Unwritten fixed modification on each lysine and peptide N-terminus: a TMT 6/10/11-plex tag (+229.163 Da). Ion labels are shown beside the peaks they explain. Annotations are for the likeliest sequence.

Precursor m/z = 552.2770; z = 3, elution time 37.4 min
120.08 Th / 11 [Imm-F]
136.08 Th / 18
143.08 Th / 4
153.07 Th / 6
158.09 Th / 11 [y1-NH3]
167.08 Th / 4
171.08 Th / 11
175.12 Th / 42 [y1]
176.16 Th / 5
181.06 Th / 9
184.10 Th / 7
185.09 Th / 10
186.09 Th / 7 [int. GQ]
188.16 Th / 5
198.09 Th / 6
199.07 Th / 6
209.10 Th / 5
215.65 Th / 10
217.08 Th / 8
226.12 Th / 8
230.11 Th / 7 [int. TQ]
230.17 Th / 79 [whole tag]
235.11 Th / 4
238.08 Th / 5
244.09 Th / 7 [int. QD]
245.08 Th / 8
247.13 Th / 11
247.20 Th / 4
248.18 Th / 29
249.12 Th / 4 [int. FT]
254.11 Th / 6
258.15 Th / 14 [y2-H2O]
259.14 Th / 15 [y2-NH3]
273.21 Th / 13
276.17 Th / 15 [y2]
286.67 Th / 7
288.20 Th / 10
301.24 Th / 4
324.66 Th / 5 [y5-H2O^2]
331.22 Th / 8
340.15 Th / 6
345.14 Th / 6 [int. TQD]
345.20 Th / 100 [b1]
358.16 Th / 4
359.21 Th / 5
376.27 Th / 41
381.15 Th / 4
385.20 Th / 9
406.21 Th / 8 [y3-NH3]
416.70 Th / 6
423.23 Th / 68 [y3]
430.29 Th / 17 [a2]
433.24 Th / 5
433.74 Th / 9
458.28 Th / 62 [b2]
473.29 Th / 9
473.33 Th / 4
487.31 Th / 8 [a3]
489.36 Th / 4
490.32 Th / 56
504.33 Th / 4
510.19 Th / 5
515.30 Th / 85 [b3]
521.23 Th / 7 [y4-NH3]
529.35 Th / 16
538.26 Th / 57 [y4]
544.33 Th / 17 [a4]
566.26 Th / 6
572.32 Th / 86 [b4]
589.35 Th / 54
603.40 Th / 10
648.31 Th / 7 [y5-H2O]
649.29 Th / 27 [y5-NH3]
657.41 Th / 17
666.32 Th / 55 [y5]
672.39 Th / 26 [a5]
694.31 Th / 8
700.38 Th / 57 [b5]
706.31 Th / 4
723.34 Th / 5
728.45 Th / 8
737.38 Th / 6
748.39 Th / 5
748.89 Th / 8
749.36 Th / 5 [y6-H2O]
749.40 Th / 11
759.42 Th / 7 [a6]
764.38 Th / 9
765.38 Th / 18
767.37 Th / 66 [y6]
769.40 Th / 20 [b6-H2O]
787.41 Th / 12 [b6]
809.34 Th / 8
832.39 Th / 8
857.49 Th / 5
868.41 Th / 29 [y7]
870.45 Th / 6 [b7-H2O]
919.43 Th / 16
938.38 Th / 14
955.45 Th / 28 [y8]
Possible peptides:
1. DLGGQSTTQDFTR [almost certain, 99%]
Explained intensity: 63%
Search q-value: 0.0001
Protein match: Isocitric dehydrogenase subunit beta (Idh3b, Q9VD58)
Protein positions: 351-363
Organism: Drosophila melanogaster
Order taken from the database: none

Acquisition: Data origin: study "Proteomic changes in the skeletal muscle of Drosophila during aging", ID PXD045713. Sampled organism(s): Drosophila melanogaster. Conditions of this sample: run type: fraction series; strain: w1118; material: thorax (skeletal muscle), male; mixed conditions: age 1 week and 8 weeks; fraction: 6. Proteins were proteolysed with trypsin. Acquisition: HCD on Orbitrap Fusion.